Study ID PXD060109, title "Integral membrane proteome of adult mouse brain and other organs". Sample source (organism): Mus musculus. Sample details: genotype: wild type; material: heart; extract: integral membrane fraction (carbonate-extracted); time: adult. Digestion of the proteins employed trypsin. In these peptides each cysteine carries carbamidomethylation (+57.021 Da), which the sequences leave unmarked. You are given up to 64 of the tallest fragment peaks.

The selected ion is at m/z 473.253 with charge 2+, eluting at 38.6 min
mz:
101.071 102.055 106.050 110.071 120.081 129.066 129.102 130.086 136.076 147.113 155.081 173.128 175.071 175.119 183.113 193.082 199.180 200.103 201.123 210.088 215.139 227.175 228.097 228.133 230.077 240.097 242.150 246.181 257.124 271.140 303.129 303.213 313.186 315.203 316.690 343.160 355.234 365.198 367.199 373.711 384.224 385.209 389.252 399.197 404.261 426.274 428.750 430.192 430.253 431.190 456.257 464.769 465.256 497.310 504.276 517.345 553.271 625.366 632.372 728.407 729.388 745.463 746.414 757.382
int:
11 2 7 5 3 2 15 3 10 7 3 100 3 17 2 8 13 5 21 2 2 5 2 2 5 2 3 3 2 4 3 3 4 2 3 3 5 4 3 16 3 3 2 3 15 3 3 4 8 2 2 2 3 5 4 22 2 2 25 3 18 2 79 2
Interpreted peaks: {"101.071": "Q immonium", "106.050": "y1", "175.071": "y2-H2O", "193.082": "y2", "199.180": "a2", "227.175": "b2", "303.129": "y3-H2O", "355.234": "b3", "426.274": "b4", "431.190": "y4-H2O", "497.310": "b5", "625.366": "b6"}
ID: LLQAAQQSS, 90%
Modified residues: none; Calculated monoisotopic mass: 944.4927 Da; Share of listed intensity explained: 12%; Protein: Protein PET100 homolog, mitochondrial (Pet100, P0DJE0); Neutral mass: 944.491 Da; Stretches of unproven order: none